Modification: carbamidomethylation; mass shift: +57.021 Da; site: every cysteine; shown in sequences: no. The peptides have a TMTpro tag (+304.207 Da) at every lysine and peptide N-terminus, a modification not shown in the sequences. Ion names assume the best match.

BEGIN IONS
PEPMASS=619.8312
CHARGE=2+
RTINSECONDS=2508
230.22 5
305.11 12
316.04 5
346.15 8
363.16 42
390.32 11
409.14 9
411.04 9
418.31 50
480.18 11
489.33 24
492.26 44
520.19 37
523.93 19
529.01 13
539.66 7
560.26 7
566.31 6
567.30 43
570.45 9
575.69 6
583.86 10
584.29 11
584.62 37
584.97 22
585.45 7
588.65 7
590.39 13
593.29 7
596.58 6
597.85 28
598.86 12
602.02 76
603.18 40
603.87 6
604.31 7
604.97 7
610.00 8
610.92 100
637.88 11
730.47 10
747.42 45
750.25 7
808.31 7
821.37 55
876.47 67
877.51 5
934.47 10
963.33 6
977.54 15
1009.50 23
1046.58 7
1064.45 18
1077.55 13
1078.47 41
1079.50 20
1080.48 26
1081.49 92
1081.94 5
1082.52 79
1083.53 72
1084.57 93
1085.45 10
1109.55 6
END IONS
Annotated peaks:
mz,ion
610.92,precursor-18^2
876.47,b5
821.37,y7
418.31,b1
747.42,b4
492.26,y4
363.16,y3
489.33,b2
1064.45,b7
977.54,b6
590.39,a3
390.32,a1
346.15,y3-17
750.25,y6
1046.58,b7-18
877.51,b5 13C
Ranking:
- IAEEETSR, 0.99
Modified residues: only the fixed ones
Formula: C45[13C]7H88N12[15N]2O20
Monoisotopic mass: 1237.6475 Da
Precursor mass error: +0.3 ppm
Explained intensity: 33%
Cleavages seen: 6 of 7
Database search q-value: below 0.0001
Measured neutral mass: 1237.648 Da

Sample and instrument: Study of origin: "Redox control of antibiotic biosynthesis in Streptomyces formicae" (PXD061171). Sample source (organism): Streptomyces formicae. Conditions of this sample: material: whole-cell biomass; medium: SFM agar; time: 5 days growth. Enzymatic digestion was performed using trypsin. Mass spectrometer: Orbitrap Eclipse. Fragmentation method: CID. Fragment masses are of low resolution, good to about 0.5 m/z.